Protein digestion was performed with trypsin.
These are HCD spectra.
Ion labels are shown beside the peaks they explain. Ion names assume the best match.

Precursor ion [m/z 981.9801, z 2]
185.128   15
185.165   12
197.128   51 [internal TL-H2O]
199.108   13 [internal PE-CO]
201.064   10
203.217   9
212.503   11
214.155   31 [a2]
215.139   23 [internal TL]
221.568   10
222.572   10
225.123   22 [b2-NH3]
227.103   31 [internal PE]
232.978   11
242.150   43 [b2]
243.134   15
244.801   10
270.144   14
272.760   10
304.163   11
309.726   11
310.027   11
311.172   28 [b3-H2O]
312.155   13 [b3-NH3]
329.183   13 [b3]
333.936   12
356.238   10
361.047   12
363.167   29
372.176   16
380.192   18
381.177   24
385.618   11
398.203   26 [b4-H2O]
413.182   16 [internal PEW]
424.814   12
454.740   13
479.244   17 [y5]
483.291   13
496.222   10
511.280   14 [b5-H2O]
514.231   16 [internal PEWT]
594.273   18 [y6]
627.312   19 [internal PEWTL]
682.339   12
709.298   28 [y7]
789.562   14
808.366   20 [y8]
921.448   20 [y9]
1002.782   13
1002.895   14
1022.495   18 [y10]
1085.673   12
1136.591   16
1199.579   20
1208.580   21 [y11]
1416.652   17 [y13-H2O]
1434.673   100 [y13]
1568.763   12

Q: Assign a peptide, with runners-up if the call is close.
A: QLSSLPEWTLVDDSGTSK, probability 0.90

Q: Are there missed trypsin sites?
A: No site was missed.